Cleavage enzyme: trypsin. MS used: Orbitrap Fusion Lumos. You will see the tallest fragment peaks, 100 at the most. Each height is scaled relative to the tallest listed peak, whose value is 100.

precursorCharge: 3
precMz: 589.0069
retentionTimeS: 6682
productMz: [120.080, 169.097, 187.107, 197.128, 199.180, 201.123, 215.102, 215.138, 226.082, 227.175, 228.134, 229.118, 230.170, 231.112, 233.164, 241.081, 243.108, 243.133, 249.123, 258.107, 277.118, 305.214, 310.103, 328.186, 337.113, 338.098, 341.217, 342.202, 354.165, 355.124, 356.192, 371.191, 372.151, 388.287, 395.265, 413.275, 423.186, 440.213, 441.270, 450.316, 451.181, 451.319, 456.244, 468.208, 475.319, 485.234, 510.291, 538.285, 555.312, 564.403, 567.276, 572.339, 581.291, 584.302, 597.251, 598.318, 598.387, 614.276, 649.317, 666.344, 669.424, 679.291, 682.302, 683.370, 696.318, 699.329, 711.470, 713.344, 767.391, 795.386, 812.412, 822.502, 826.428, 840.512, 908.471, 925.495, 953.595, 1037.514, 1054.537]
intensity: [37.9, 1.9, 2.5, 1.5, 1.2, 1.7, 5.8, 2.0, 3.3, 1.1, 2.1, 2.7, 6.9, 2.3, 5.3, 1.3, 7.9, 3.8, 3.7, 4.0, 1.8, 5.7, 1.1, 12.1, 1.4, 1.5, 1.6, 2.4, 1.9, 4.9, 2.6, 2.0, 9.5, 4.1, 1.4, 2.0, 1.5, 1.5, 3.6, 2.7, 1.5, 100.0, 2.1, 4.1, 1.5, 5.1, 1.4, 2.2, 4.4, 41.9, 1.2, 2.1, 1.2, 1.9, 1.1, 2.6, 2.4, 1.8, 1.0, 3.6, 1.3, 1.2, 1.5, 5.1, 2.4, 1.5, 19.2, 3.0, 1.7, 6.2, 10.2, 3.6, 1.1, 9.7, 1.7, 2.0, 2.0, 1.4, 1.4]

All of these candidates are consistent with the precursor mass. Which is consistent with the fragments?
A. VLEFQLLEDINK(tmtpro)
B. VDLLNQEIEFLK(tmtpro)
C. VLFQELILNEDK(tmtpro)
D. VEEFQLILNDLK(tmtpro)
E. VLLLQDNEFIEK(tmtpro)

Candidate B, VDLLNQEIEFLK(tmtpro).

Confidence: high, 99%
Interpreted peaks: 120.080 F immonium, 187.107 a2, 199.180 LL-CO internal, 201.123 DL-CO internal, 215.102 b2, 215.138 EI-CO internal, 227.175 LL internal, 228.134 LN internal, 229.118 DL internal, 243.108 NQ internal, 243.133 EI internal, 249.123 EF-CO internal, 258.107 QE internal, 277.118 EF internal, 305.214 intact tag, 328.186 b3, 341.217 LLN internal, 342.202 DLL internal, 356.192 LNQ internal, 371.191 QEI internal, 372.151 NQE internal, 413.275 a4, 441.270 b4, 451.319 y1, 456.244 DLLN internal, 485.234 LNQE internal, 538.285 b5-NH3, 555.312 b5, 564.403 y2, 666.344 b6-NH3, 683.370 b6, 711.470 y3, 795.386 b7-NH3, 812.412 b7, 822.502 y4-H2O, 840.512 y4, 908.471 b8-NH3, 925.495 b8, 953.595 y5, 1037.514 b9-NH3, 1054.537 b9